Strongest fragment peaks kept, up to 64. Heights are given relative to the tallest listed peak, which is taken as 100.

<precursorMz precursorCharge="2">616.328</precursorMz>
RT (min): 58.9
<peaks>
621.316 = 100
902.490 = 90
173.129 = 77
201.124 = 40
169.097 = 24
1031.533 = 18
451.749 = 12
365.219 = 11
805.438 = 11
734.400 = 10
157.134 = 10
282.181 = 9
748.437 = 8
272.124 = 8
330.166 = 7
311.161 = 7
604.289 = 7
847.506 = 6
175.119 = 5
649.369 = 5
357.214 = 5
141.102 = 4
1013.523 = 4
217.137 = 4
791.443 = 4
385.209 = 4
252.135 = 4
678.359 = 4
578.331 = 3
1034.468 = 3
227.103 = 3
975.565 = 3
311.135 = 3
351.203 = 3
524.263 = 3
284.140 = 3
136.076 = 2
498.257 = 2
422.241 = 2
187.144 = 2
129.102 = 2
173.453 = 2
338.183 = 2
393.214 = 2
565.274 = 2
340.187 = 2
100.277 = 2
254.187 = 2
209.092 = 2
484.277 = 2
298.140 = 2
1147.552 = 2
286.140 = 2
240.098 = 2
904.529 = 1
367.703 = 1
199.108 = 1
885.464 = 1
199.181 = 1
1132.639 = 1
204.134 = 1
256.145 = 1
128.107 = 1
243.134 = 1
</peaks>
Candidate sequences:
* SIEPAIPWYR: secure, 99%
Mods: none
Bonds covered: 8 of 9
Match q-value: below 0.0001
Taxon: Sulfurospirillum multivorans
Observed mass: 1230.641 Da
Assigned peaks:
  136.076 Imm-Y
  141.102 int PA-CO
  169.097 int PA
  173.129 a2
  175.119 y1
  199.108 int EP-CO
  201.124 b2
  209.092 int EP-H2O
  227.103 int EP
  243.134 int IE
  256.145 int PW-CO
  282.181 int PAI
  284.140 int PW
  298.140 int EPA
  330.166 b3
  338.183 y2
  340.187 int IEP
  367.703 y5^2+
  451.749 y7^2+
  498.257 b5
  524.263 y3
  604.289 y4-NH3
  621.316 y4
  734.400 y5
  805.438 y6
  885.464 y7-NH3
  902.490 y7
  1013.523 y8-H2O
  1031.533 y8

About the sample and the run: Species in the dataset: Sulfurospirillum multivorans and Sulfurospirillum cavolei NBRC 109482. Sample conditions: material: cells; extract: crude extract, short SDS gel cleanup. Protease: trypsin. The spectra come from Orbitrap Fusion, and fragmentation was by HCD.